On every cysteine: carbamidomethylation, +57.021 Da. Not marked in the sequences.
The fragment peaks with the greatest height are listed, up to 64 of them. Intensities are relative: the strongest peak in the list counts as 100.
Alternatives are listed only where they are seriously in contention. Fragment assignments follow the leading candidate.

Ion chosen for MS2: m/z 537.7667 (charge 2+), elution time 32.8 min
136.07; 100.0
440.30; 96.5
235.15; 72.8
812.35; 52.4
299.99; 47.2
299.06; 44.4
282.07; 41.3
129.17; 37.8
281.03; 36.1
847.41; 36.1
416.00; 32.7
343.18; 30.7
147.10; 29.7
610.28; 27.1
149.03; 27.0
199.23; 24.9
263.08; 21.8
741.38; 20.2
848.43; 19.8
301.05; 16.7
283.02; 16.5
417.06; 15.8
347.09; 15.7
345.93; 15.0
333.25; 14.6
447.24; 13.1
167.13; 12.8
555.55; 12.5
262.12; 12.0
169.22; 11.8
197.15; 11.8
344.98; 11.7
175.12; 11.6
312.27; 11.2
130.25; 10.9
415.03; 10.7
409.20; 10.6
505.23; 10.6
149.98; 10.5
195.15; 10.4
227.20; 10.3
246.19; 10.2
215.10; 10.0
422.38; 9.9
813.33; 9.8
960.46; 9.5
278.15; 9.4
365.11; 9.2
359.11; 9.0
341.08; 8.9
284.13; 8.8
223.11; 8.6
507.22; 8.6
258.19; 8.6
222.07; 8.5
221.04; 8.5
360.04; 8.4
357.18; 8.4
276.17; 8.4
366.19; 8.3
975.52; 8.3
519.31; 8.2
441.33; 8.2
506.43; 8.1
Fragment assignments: 147.10 -> y1 +K; 246.19 -> y2 +V; 333.25 -> y3 +S; 741.38 -> y6 +MYN; 812.35 -> y7 +A; 975.52 -> y8 +Y; 263.08 -> b2 +VY; 129.17 -> y1-H2O; 235.15 -> a2; 447.24 -> y4 or b4-H2O; 610.28 -> y5 or b5-H2O; 136.07 -> imm. Y; 813.33 -> y7 13C
Call: VYAMYNSVK (almost certain)
PTMs: none; Precursor mass error: -2.5 ppm; Explained intensity: 33%; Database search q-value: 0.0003; From protein: Fibronectin type III domain-containing protein 3B (FNDC3B, Q53EP0); Measured neutral mass: 1073.519 Da

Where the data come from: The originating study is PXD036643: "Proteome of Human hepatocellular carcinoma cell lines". The biological source of the sample is Homo sapiens. Sample conditions: run type: fraction series; strain: HCCLM3; material: cultured cells; health: hepatocellular carcinoma; medium: DMEM with 10% fetal bovine serum; extract: whole-cell lysate tryptic peptides, high-pH reversed-phase fractionated; fraction: 4. Proteins were digested with trypsin. Instrument and fragmentation method: Q Exactive HF, HCD. Low-resolution MS/MS; allow 0.5 m/z on fragment masses.